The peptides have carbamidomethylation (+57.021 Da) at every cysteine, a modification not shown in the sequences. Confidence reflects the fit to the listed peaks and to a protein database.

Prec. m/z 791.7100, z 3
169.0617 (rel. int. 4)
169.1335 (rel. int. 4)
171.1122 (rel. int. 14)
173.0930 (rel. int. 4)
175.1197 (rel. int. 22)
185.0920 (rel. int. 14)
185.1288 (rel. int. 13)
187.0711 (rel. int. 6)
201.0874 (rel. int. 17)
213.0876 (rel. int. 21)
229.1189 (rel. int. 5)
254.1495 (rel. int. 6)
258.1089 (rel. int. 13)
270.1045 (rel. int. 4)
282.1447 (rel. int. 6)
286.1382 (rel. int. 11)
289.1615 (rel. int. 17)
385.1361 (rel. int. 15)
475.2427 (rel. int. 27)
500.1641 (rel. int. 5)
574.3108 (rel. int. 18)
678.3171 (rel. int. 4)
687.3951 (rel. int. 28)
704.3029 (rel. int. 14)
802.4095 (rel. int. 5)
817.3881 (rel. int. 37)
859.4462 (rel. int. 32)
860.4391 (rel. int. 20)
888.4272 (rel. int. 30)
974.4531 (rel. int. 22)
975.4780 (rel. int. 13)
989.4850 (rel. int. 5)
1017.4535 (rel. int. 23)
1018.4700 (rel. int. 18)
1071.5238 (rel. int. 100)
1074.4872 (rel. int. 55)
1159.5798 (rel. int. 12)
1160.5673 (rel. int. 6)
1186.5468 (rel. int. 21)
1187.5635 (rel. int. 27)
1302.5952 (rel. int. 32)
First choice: SMREEALAEGIDPDGDIVWNR (prob. 99%)
Mods: none | Chemical formula: C100H157N29O36S | Theoretical neutral mass: 2372.1067 Da | Stretches of unproven order: S1-A6
Ions assigned: [(169.0617, "int. EG-18"), (171.1122, "int. GI"), (173.0930, "int. EA-28"), (175.1197, "y1"), (185.0920, "int. DP-28"), (185.1288, "int. AL"), (187.0711, "int. EG"), (201.0874, "int. EA"), (213.0876, "int. DP"), (229.1189, "int. ID"), (258.1089, "int. AEG"), (286.1382, "int. GID"), (289.1615, "y2"), (385.1361, "int. DPDG"), (475.2427, "y3"), (574.3108, "y4"), (687.3951, "y5"), (704.3029, "b6"), (802.4095, "y6"), (817.3881, "b7"), (859.4462, "y7"), (888.4272, "b8"), (974.4531, "y8"), (1017.4535, "b9"), (1071.5238, "y9"), (1074.4872, "b10"), (1159.5798, "a11"), (1186.5468, "y10"), (1187.5635, "b11"), (1302.5952, "b12")]

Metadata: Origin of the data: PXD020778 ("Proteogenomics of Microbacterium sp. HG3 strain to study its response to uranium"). The sample was prepared from Microbacterium sp. Sample conditions: strain: HG3. Digestion was done with trypsin. Tandem mass spectra were obtained on Q Exactive HF.